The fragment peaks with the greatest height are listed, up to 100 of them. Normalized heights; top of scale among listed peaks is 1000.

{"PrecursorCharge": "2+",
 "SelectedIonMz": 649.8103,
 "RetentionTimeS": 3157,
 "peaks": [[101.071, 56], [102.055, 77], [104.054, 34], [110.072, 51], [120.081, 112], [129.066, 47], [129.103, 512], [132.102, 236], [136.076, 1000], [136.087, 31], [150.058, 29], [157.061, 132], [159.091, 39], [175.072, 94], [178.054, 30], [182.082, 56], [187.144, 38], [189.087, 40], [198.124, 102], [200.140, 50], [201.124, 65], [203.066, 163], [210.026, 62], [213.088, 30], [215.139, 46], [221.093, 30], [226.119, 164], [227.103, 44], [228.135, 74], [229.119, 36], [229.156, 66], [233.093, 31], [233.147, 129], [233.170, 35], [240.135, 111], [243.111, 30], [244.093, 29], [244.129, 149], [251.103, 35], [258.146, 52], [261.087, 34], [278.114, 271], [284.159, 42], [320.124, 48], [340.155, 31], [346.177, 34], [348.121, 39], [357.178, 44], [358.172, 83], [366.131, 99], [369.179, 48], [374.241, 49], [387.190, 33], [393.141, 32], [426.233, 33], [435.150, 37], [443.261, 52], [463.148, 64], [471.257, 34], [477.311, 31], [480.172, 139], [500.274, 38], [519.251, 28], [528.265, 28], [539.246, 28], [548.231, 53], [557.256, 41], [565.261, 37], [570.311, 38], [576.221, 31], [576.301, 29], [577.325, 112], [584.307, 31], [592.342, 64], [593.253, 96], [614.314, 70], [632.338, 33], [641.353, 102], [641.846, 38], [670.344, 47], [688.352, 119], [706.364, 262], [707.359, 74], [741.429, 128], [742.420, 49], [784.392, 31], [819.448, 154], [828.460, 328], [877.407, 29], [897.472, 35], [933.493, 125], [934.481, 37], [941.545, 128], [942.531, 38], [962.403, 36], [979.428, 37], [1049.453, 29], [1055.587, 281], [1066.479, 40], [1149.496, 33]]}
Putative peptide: SDYNIQ(deam)KESTL, 99%
Modifications: deamidation on Q6 | Formula: C55H87N13O23 | Monoisotopic mass: 1297.6038 Da | Share of listed intensity explained: 41% | Bond coverage: 8 of 10 | Observed mass: 1297.606 Da
Ion assignments: Imm-Y at 136.076, y6 at 706.364, y1 at 132.102, b2 at 203.066, y7 at 819.448, b4 at 480.172, y2 at 233.147, y8 at 933.493, y6-H2O at 688.352, y5 at 577.325, b3 at 366.131, b5 at 593.253, a2 at 175.072, Imm-E at 102.055, b4-NH3 at 463.148, int(Q(deam)KE-H2O) at 369.179, y2-H2O at 215.139, int(NIQ(deam)) at 357.178, b9 at 1066.479, b3-H2O at 348.121, int(IQ(deam)KE) at 500.274, b8 at 979.428, a5 at 565.261, b8-NH3 at 962.403, int(Q(deam)KE) at 387.190, b10-H2O at 1149.496, int(DYN) at 393.141, b5-NH3 at 576.221, b9-NH3 at 1049.453

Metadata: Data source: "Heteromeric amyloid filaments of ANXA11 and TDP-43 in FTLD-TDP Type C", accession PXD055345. organism=Homo sapiens. Recorded for this sample: material: prefrontal cortex, sarkosyl-insoluble filament extract; clinical group: FTLD-TDP type C; extract: sarkosyl-insoluble, chymotrypsin digest; fraction: 1. Cleaved with chymotrypsin. Instrument used: Q Exactive Plus. Fragmentation used: HCD.